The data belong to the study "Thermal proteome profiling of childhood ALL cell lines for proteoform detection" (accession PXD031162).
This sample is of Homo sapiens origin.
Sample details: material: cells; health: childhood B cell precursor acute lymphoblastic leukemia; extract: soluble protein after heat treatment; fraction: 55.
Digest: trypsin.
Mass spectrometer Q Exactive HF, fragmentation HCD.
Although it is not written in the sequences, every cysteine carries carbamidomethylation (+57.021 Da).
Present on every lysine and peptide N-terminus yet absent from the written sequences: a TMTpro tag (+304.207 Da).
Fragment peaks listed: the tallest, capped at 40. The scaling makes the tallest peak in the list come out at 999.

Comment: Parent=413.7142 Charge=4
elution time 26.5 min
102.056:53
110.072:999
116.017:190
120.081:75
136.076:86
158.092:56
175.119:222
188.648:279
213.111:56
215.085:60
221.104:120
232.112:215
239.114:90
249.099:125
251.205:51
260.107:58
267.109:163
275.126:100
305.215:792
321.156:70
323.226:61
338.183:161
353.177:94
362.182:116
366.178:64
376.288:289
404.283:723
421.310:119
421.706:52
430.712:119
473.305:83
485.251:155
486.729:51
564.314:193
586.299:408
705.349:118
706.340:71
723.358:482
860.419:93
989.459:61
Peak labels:
  175.119 y1 +R
  338.183 y2 +Y
  485.251 y3 +F
  586.299 y4 +T
  723.358 y5 +H
  362.182 y5^2
  860.419 y6 +H
  430.712 y6^2
  989.459 y7 +E
  404.283 b1 +V
  564.314 b2 +C
  158.092 y1-NH3
  321.156 y2-NH3
  705.349 y5-H2O
  353.177 y5-H2O^2
  421.706 y6-H2O^2
  376.288 a1
  221.104 internal-HT-H2O
  232.112 internal-CV-CO
  239.114 internal-HT
  249.099 internal-EH-H2O
  260.107 internal-CV
  267.109 internal-EH
  275.126 internal-HH
  366.178 internal-VEH
  102.056 Imm-E
  110.072 Imm-H
  120.081 Imm-F
  136.076 Imm-Y
  305.215 intact tag
Proposed peptides: {"VCVEHHTFYR": "almost certain"}
Modifications: only the fixed ones
Elemental formula: C68[13C]7H111N19[15N]2O19S
Share of listed intensity explained: 86%
Bond coverage: 9 of 9
Stretches of unproven order: none